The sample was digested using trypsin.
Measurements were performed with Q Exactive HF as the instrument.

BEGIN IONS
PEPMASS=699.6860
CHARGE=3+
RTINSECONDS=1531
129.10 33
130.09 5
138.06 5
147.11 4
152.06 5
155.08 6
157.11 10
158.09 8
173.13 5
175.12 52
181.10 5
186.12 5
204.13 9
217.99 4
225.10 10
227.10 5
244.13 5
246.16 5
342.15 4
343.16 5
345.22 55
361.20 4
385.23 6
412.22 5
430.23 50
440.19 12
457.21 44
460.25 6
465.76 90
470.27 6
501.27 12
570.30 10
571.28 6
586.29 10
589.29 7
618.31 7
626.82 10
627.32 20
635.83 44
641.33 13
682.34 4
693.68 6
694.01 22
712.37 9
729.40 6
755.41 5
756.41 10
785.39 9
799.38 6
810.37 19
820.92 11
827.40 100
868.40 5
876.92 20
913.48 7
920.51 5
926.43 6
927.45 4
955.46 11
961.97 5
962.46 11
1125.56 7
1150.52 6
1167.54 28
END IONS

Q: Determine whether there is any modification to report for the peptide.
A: Modifications to report: none.

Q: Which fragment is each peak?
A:
- 175.12: y1+
- 246.16: y2+
- 345.22: y3+
- 460.25: y4+
- 589.29: y5+
- 465.76: y8++
- 635.83: y11++
- 820.92: y15++
- 457.21: b4+
- 570.30: b5+
- 641.33: b6+
- 712.37: b7+
- 827.40: b8+
- 955.46: b9+
- 1167.54: b11+
- 876.92: b16++
- 961.97: b18++
- 157.11: y1-H2O+
- 158.09: y1-NH3+
- 571.28: y5-H2O+
- 785.39: y7-NH3+
- 913.48: y8-NH3+
- 1125.56: y10-NH3+
- 626.82: y11-H2O++
- 627.32: y11-NH3++
- 962.46: y18-NH3++
- 440.19: b4-NH3+
- 810.37: b8-NH3+
- 1150.52: b11-NH3+
- 868.40: b16-NH3++
- 693.68: precursor-H2O+++
- 694.01: precursor-NH3+++
- 186.12: int KG
- 244.13: int DK

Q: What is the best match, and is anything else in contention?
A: RGQDIAADQPDKGREDVAR, 0.99